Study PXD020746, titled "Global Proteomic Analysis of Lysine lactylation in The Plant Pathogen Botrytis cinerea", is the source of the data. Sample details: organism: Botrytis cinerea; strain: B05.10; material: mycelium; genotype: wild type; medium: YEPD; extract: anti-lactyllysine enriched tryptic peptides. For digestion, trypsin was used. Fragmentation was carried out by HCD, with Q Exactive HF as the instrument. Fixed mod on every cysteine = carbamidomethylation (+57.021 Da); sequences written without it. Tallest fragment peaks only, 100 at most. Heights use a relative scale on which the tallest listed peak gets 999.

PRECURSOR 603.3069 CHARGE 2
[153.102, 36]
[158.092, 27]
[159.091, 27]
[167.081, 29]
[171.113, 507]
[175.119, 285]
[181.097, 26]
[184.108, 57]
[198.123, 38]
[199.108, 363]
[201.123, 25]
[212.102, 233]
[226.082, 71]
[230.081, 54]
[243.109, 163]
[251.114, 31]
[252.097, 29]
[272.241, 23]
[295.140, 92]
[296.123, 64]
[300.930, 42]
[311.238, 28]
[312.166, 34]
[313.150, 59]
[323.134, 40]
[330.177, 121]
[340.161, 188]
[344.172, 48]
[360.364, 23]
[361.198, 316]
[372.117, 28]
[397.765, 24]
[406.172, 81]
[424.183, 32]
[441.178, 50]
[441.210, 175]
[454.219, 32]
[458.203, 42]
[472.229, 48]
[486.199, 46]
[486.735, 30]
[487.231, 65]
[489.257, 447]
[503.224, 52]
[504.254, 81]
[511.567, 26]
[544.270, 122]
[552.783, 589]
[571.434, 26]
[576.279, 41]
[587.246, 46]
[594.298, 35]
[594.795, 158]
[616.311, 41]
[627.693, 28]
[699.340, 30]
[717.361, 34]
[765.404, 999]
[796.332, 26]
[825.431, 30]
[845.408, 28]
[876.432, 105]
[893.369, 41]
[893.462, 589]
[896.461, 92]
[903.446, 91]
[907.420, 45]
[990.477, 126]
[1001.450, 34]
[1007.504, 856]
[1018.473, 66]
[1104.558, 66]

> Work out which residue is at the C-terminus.
Residue: arginine (R).

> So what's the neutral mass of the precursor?
From (m/z − 1.00728) × 2 we get 1204.599 Da.

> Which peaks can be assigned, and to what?
  158.092 y1-NH3
  159.091 immonium W
  171.113 a2
  175.119 y1
  181.097 b2-H2O
  184.108 int PN-CO
  199.108 b2
  212.102 int PN
  243.109 int NQ
  295.140 b3-H2O
  296.123 b3-NH3
  313.150 b3
  340.161 int PNQ
  344.172 y2-NH3
  361.198 y2
  406.172 int NQY
  424.183 b4-NH3
  441.210 b4
  472.229 y3-NH3
  489.257 y3
  503.224 int PNQY
  504.254 y7^2+
  544.270 y8-NH3^2+
  552.783 y8^2+
  587.246 b5-NH3
  594.298 parent-H2O^2+
  594.795 parent-NH3^2+
  616.311 int PNQYL
  699.340 b6-H2O
  717.361 b6
  765.404 y5
  845.408 b7
  876.432 y6-NH3
  893.462 y6
  990.477 y7-NH3
  1007.504 y7
  1104.558 y8

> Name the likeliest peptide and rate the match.
TPNQYLQWR (confident, 99%)

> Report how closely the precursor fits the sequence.
The computed m/z is 603.3067; the error is therefore +0.3 ppm.

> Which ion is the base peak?
The annotation at m/z 765.404 is y5, which stands for the last 5 residues (YLQWR), charge 1+.

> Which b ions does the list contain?
b2, b3, b4, b6 and b7.